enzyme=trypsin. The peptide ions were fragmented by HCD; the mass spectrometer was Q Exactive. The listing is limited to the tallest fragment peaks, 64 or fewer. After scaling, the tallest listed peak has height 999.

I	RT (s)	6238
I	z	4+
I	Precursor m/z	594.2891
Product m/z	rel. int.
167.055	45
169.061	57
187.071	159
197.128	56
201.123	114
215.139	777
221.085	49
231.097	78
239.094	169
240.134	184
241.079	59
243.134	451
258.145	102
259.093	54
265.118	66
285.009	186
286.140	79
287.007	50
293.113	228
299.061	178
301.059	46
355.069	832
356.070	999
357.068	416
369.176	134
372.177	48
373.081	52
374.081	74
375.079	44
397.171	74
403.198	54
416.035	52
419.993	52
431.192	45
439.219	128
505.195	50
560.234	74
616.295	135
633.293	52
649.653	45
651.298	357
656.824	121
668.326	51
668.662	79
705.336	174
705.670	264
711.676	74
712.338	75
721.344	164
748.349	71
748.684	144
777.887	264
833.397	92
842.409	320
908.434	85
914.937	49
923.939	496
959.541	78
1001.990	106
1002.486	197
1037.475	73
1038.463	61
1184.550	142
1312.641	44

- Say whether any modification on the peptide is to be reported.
  The answer is no.

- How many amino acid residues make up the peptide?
  Residues: 19.

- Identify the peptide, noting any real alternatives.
  LEEGVYEIEKFEEKPDYEK, 0.99

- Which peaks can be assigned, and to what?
  a2: 215.14
y14++: 923.94
b2: 243.13
y5: 651.30
y13++: 842.41
y12++: 777.89
int(YE): 293.11
y16++ iso1: 1002.49
y11++: 721.34
int(EG): 187.07
y9: 1184.55
y14+++: 616.30
y3: 439.22
y10++: 656.82
y16++: 1001.99
y2-H2O: 258.15
y13-H2O++: 833.40
y7: 908.43
int(EGV): 286.14
y16+++ iso1: 668.66
int(EE-CO): 231.10
y11-H2O++: 712.34
y8: 1037.48
int(YE-CO): 265.12
int(EE-H2O): 241.08
int(EG-H2O): 169.06
int(EE): 259.09
y5-H2O: 633.29
y16+++: 668.33
int(PDYE): 505.20
y14-H2O++: 914.94
b3: 372.18
y10: 1312.64

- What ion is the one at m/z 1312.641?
  m/z 1312.641 is labelled y10, which refers to the last 10 residues (KFEEKPDYEK), charge 1+.

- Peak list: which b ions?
  b2 and b3.

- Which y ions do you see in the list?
  y3, y5, y7, y8, y9, y10, y11, y12, y13, y14 and y16.

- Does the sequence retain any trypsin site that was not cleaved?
  1, on the C-terminal side of K10.